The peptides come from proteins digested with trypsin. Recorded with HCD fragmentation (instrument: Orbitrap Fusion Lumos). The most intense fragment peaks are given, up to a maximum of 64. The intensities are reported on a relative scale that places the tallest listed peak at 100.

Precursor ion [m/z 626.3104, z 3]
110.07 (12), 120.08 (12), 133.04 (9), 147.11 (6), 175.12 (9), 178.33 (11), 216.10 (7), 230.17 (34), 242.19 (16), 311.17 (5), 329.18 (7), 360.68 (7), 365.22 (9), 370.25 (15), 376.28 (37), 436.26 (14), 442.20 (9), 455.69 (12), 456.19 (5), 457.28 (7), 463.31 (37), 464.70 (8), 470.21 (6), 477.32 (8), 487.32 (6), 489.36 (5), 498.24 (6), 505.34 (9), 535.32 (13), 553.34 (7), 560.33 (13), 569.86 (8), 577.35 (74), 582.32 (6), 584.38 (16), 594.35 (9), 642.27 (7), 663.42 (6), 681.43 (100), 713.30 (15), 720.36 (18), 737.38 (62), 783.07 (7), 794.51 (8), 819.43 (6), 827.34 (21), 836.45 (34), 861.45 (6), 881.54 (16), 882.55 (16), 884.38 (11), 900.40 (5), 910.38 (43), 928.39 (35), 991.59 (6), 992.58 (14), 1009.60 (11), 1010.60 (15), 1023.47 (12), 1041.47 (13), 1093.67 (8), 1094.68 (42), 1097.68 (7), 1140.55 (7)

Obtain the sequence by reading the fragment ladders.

The neutral mass is 1875.909 Da for the 3+ precursor at m/z 626.3104.

y series, C-terminal residue first, counted from water plus a proton (19.018):
y1 376.28: +357.26 = K(+229.16)
y2 463.31: +87.03 = S
y3 577.35: +114.04 = N
y4 737.38: +160.03 = C(+57.02)
y5 836.45: +99.07 = V
From the final y ion to the whole peptide (MH+): 1040.47 = a gap of unknown composition

b series | from N-terminus | start H+ (1.007):
b ion 470.21: +469.20 = a gap of unknown composition
b ion 642.27: +172.06 = a gap that could be D + G
b ion 713.30: +71.03 = A
b ion 827.34: +114.04 = N
b ion 928.39: +101.05 = T
b ion 1041.47: +113.08 = L/I
b ion 1140.55: +99.08 = V

Together the steps give <469.20><172.06>ANTLVC[+57.0215]NSK[+229.1629], with each open stretch written as its mass. Leu and Ile weigh the same, so both are written L.

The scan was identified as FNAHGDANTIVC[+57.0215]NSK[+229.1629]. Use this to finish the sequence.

469.20: FNAH, 469.207 by calculation
172.06: GD, 172.048 by calculation
Peptide mass: 1875.910 Da (calculated).

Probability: 0.99
Peak labels:
577.35: y3
737.38: y4
910.38: b9-H2O
463.31: y2
376.28: y1
928.39: b9
836.45: y5
230.17: intact tag
827.34: b8
720.36: y4-NH3
713.30: b7
560.33: y3-NH3
1041.47: b10
455.69: b9-H2O²⁺
120.08: immonium F
110.07: immonium H
1023.47: b10-H2O
133.04: immonium C(cam)
464.70: b9²⁺
329.18: int NTI
642.27: b6
1140.55: b11
360.68: y4-NH3²⁺
216.10: int NT
470.21: b4
819.43: y5-NH3
311.17: int NTI-H2O
900.40: a9
456.19: b9-NH3²⁺